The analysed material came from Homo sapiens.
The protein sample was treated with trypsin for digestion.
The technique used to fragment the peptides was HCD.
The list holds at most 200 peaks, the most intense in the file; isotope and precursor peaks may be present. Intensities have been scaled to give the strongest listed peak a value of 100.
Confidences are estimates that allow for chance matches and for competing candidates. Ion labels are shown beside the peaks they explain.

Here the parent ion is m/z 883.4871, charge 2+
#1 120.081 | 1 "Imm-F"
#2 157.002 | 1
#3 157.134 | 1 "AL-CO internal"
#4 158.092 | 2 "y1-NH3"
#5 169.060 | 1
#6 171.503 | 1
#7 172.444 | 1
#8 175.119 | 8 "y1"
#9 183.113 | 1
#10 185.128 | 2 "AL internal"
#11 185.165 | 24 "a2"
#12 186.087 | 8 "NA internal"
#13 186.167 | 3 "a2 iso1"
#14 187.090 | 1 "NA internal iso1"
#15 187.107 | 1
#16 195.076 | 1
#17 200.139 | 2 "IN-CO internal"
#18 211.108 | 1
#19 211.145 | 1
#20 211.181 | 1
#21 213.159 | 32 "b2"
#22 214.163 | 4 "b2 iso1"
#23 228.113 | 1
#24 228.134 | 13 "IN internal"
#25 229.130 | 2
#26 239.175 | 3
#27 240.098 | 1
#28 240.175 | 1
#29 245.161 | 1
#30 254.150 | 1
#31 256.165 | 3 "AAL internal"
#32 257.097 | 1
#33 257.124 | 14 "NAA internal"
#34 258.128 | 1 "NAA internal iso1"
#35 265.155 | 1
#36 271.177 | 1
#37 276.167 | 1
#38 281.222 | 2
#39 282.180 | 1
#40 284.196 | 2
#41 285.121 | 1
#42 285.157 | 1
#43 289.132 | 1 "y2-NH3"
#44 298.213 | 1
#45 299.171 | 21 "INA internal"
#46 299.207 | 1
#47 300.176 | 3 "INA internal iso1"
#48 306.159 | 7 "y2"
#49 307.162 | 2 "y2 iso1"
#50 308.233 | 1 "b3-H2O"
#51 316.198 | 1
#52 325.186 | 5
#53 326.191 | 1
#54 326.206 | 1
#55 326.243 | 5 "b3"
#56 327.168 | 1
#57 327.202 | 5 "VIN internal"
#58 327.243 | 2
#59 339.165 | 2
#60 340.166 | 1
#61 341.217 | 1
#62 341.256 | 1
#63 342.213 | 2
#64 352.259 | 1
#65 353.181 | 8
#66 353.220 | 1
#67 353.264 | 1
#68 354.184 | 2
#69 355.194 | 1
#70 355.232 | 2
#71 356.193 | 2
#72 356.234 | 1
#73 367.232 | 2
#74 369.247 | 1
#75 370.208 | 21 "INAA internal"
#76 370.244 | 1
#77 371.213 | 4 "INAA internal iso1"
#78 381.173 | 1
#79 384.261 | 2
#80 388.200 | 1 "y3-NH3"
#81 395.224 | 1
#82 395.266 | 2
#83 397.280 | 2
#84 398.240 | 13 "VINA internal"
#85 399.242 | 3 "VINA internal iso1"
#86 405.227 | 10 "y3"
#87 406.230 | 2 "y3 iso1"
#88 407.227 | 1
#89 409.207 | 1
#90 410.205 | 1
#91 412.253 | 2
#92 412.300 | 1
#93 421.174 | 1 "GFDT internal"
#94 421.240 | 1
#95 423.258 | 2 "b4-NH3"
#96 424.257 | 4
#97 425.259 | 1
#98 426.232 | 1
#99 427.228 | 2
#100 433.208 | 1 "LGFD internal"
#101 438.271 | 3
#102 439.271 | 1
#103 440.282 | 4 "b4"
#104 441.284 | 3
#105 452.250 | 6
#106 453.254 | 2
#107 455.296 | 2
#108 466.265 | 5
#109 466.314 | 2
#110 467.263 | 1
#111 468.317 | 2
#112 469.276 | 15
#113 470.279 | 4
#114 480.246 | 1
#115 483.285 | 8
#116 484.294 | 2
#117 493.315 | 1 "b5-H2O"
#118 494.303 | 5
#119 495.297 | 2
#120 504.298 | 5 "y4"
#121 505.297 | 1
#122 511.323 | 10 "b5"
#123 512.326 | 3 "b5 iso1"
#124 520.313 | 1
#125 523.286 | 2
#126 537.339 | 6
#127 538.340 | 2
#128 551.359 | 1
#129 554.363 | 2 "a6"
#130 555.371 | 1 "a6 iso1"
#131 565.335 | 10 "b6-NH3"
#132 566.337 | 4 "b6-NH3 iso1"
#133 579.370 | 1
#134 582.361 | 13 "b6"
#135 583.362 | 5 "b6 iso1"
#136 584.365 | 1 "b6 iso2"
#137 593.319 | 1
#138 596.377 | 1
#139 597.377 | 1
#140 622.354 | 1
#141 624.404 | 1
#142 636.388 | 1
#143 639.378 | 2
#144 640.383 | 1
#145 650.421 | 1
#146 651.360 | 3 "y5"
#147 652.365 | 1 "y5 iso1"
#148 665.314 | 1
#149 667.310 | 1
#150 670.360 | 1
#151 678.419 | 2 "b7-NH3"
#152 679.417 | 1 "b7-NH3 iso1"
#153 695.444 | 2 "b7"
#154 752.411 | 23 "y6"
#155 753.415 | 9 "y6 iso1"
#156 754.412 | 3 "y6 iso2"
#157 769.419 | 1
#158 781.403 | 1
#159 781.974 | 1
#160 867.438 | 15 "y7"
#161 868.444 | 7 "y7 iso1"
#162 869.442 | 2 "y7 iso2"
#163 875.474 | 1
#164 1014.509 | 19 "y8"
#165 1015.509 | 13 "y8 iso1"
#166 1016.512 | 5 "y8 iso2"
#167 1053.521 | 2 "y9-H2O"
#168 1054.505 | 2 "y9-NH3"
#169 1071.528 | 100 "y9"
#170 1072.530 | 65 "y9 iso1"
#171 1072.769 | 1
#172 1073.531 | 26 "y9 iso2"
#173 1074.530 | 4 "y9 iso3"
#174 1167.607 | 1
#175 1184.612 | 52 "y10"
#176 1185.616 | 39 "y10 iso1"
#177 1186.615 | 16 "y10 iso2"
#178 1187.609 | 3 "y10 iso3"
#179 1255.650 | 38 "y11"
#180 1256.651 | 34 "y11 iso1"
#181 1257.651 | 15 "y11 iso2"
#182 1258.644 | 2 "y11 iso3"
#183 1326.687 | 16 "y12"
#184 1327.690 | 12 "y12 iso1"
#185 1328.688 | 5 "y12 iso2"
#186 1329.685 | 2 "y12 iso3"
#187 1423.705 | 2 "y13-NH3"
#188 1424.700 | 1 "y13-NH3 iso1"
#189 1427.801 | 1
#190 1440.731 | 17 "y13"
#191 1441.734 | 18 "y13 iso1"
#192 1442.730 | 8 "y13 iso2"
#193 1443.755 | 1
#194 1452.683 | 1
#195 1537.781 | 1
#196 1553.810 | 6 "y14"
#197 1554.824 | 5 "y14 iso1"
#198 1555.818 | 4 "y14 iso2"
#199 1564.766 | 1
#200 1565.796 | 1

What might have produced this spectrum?
LVINAALGFDTFVVMR [99%]